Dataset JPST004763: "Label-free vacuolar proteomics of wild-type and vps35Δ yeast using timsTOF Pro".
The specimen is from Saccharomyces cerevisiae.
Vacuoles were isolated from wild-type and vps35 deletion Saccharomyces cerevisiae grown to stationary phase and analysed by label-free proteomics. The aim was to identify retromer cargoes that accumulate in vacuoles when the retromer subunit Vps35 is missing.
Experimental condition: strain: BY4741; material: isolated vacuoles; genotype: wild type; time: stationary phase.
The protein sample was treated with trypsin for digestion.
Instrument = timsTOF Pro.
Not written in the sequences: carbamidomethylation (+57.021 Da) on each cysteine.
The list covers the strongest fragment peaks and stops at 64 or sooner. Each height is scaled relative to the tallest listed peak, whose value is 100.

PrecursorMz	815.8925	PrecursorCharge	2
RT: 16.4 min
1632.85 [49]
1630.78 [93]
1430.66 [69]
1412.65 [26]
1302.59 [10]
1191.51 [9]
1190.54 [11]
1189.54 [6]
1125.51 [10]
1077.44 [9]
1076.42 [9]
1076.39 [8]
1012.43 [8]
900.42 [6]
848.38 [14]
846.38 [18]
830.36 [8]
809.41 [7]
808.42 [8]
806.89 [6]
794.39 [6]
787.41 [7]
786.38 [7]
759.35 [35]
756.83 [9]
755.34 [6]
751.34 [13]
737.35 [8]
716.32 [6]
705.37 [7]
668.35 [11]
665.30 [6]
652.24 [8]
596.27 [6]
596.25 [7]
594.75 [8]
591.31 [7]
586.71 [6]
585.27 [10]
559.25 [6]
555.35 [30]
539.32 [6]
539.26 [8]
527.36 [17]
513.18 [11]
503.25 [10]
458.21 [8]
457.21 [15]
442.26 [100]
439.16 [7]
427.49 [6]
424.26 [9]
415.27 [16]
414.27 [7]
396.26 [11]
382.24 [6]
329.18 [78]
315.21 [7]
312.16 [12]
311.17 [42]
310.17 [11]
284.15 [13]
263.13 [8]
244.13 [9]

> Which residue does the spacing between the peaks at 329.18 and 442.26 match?
The gap comes to 113.08. The residue that fits is leucine or isoleucine (L/I), residue mass 113.08.

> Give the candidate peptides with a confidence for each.
LSQIIDDNFQM[+15.9949]YK - 99%

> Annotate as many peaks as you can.
y2+	310.17
b3-H2O+	311.17
b3+	329.18
a4+	414.27
b4-H2O+	424.26
b4+	442.26
y3+	457.21
a5+	527.36
b5+	555.35
y4+	585.27
y12++	759.35
parent-H2O++	806.89
y6+	846.38
y8-CH4SO+	1012.43
y8+	1076.42
y9+	1189.54
y10+	1302.59
y11-H2O+	1412.65
y11+	1430.66
parent+	1630.78

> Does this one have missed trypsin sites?
No.

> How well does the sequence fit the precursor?
The computed m/z is 815.8927; the error is therefore -0.3 ppm.